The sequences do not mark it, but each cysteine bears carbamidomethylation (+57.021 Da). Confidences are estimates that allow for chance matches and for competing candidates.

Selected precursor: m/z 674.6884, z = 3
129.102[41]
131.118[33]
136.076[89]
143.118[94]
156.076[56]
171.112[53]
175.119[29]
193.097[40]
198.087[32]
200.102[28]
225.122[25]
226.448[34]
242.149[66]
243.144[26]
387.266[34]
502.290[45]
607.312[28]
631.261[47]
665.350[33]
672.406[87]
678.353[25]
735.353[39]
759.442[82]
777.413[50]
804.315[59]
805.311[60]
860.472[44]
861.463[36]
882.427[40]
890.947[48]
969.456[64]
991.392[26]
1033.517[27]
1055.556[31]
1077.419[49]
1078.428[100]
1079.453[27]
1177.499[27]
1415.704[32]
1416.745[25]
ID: LQVEHPVTEETSGIDLVR
How sure: very high
PTMs: none
Chemical formula: C87H144N24O31
Calculated monoisotopic mass: 2021.0429 Da
Explained intensity: 32%
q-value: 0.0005
Order taken from the database: L1-Q2, V3-H5, P6-E9, G13-I14, L16-V17
Fragment annotation:
175.119: y1
225.122: b2-NH3
242.149: b2
387.266: y3
502.290: y4
607.312: b5
672.406: y6
759.442: y7
860.472: y8
882.427: y16-NH3++
890.947: y16++
1033.517: b9
1415.704: y13

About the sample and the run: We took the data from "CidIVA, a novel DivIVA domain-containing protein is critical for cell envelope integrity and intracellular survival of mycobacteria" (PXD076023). Sample details: organism: Mycobacterium smegmatis; material: cell lysate immunoprecipitate; treatment: anti-FLAG pull-down; time: 12 h growth. Protein digestion was performed with trypsin. The mass spectrometer used was orbitrap, with HCD as the fragmentation method.